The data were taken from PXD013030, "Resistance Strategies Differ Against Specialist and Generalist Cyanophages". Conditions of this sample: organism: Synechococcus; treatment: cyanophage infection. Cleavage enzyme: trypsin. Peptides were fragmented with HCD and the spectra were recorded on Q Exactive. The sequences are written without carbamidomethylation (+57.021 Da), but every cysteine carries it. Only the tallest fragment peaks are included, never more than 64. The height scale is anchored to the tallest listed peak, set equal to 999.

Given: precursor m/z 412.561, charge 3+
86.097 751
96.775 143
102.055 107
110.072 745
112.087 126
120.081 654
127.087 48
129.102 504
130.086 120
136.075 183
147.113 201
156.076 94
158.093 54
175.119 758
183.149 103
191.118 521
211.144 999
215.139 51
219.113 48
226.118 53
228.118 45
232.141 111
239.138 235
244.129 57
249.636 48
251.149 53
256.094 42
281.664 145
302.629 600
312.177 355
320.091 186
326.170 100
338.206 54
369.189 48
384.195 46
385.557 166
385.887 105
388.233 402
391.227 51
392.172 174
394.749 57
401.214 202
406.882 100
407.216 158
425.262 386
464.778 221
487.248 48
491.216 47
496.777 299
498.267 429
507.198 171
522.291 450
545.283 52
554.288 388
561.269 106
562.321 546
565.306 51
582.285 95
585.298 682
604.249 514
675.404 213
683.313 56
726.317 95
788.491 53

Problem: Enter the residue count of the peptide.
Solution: Length: 10 residues.

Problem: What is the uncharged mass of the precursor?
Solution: The neutral mass is 1234.661 Da, from (m/z − 1.00728) × 3.

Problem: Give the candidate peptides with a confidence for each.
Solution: {"KN(+0.98)GM(+15.99)LLHIHR": 0.99}

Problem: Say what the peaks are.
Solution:
- Imm-L/I, 86.097
- Imm-H, 110.072
- Imm-R-NH3, 112.087
- y1-NH3, 158.093
- y1, 175.119
- b2-H2O, 226.118
- b2, 244.129
- y4++, 281.664
- y2, 312.177
- int. N(+0.98)GM(+15.99), 320.091
- y5++, 338.206
- parent-CH4SO+++, 391.227
- y6++, 394.749
- parent-NH3+++, 406.882
- y3, 425.262
- y8-CH4SO++, 464.778
- y8++, 496.777
- y9-CH4SO++, 522.291
- y9++, 554.288
- b5, 561.269
- y4, 562.321
- y5, 675.404
- y6, 788.491

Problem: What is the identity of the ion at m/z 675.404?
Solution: That peak, m/z 675.404, is y5: the last 5 residues (LHIHR), charge 1+.

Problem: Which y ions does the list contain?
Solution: y1, y2, y3, y4, y5, y6, y8 and y9.

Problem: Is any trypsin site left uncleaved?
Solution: Cleavage was missed after K1, for a total of 1.